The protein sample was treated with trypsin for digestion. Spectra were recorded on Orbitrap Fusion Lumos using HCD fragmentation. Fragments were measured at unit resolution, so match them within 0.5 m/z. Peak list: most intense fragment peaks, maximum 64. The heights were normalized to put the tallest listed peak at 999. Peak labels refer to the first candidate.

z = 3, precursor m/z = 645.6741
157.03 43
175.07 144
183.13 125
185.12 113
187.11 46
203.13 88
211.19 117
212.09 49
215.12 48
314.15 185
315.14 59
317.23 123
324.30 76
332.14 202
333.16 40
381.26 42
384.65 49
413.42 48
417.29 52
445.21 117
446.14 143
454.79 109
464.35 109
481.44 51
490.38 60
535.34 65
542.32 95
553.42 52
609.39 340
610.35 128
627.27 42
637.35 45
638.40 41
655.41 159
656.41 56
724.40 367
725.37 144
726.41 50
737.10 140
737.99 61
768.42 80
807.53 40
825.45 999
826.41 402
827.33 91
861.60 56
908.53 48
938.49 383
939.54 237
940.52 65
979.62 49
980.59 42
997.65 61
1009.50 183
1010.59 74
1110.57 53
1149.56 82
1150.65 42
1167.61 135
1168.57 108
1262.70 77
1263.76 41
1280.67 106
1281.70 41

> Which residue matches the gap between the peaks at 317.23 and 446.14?
The residue matching the gap of 128.91 is glutamate (E), residue mass 129.04.

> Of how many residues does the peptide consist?
18 residues in total.

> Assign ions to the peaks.
175.07 (y1); 317.23 (y3); 446.14 (y4); 609.39 (y5); 724.40 (y6); 938.49 (y8); 1009.50 (y9); 1167.61 (y11); 1280.67 (y12); 203.13 (b2); 332.14 (b3); 445.21 (b4); 542.32 (b5); 655.41 (b6); 768.42 (b7); 997.65 (b10); 157.03 (y1-18); 1149.56 (y11-18); 1262.70 (y12-18); 185.12 (b2-18); 314.15 (b3-18); 637.35 (b6-18); 454.79 (b9-18^2+); 979.62 (b10-18); 490.38 (b10-18^2+); 417.29 (a4); 825.45 (b8 or y7); 610.35 (y5 isotope); 656.41 (b6 isotope); 725.37 (y6 isotope); 939.54 (y8 isotope); 1010.59 (y9 isotope); 1150.65 (y11-18 isotope); 1168.57 (y11 isotope); 1263.76 (y12-18 isotope); 1281.70 (y12 isotope)

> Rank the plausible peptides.
  TTEIPILGTAITDYEAAR	0.99

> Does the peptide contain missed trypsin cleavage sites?
No.

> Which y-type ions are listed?
y1, y3, y4, y5, y6, y8, y9, y11 and y12.

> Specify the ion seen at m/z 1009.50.
That peak, m/z 1009.50, is y9: the last 9 residues (AITDYEAAR), charge 1+.

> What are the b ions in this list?
b2, b3, b4, b5, b6, b7 and b10.